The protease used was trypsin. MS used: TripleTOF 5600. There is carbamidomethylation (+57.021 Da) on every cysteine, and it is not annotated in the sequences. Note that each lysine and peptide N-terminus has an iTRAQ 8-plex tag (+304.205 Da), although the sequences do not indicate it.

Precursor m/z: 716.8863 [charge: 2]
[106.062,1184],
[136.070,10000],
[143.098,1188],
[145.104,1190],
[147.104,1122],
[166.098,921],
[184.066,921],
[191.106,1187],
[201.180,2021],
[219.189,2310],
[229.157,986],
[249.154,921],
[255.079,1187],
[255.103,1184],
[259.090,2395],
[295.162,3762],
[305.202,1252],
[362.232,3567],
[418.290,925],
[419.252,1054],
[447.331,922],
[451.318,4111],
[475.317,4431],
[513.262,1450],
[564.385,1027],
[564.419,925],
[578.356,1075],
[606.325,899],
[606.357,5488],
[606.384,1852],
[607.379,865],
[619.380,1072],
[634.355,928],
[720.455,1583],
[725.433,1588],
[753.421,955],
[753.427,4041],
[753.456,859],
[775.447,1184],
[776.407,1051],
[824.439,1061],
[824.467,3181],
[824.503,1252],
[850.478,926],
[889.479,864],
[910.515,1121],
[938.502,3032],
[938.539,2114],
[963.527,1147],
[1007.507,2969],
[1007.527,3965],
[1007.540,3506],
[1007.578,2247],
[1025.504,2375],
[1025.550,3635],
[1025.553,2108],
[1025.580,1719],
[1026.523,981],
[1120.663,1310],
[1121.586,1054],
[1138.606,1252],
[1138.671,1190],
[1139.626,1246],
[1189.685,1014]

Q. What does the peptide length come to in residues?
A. A total of 10 residues.

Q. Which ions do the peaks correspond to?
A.
m/z 295.162: y2 +YL
m/z 362.232: b1 +G
m/z 475.317: b2 +I
m/z 606.357: b3 +M
m/z 753.427: b4 +F
m/z 824.467: b5 +A
m/z 938.502: b6 +N
m/z 1025.550: b7 +S
m/z 1138.606: b8 +L
m/z 1007.527: b7-H2O
m/z 1121.586: b8-NH3
m/z 447.331: a2
m/z 578.356: a3
m/z 725.433: a4
m/z 910.515: a6

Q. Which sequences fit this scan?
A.
1) GIMFANSLYL (very strong, 99%)

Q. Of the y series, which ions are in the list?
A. y2.

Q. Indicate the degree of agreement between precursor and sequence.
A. The theoretical m/z is 716.8942, which gives an error of -11.0 ppm.

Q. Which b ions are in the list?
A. b1, b2, b3, b4, b5, b6, b7 and b8.